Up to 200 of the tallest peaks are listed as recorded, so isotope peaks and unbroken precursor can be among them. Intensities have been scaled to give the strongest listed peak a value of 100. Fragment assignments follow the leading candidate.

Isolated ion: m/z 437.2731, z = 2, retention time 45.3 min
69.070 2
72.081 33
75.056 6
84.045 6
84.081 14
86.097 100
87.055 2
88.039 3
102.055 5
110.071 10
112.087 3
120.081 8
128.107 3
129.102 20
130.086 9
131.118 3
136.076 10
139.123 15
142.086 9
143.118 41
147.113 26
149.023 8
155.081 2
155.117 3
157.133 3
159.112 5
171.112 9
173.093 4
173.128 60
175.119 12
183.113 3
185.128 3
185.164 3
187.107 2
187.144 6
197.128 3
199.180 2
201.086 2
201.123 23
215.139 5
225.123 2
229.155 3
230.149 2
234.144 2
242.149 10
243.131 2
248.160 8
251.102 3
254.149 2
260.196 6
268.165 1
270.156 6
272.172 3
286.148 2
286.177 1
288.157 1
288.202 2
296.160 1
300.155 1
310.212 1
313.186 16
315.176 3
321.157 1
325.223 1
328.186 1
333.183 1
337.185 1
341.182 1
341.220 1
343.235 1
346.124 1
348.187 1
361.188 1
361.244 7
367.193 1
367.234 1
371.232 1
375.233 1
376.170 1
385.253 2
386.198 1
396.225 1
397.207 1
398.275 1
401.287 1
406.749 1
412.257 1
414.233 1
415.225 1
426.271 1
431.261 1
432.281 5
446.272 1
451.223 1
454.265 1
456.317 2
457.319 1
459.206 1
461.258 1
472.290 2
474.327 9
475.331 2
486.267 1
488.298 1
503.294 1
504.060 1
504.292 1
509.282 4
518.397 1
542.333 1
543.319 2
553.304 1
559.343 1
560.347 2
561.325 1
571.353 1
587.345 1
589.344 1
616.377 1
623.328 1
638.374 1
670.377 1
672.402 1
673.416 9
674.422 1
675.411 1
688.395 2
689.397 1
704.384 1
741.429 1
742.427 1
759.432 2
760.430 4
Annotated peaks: 72.081 [imm(V)] | 84.045 [imm(Q-17)] | 84.081 [imm(K-17)] | 86.097 [imm(L/I)] | 129.102 [y1-18] | 130.086 [y1-17] | 147.113 [y1] | 157.133 [int AI-28] | 173.128 [a2] | 183.113 [b2-18] | 185.128 [int AI] | 187.144 [int IT-28] | 197.128 [int IT-18] | 201.123 [b2] | 215.139 [int IT] | 230.149 [y2-18] | 242.149 [int LQ] | 248.160 [y2] | 268.165 [int AIT-18] | 286.177 [int AIT] | 313.186 [int LQA] | 341.220 [int VLQ] | 343.235 [y3-18] | 361.244 [y3] | 412.257 [int VLQA] | 414.233 [int QAIT] | 426.271 [int LQAI] | 432.281 [y4] | 542.333 [y5-18]
Candidates:
1. TVLQAITK | 0.99
Modifications: none
Theoretical neutral mass: 872.5331 Da
Precursor error: -1.7 ppm
Matched intensity: 57%
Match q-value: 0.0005

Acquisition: Biological source: Schistosoma mansoni. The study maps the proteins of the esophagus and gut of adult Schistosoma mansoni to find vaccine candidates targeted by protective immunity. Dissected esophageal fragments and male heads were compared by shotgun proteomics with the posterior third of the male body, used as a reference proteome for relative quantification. The sample: material: male posterior third (back end); time: adult, 45 days after mouse infection; sex: male. The digest was prepared with trypsin.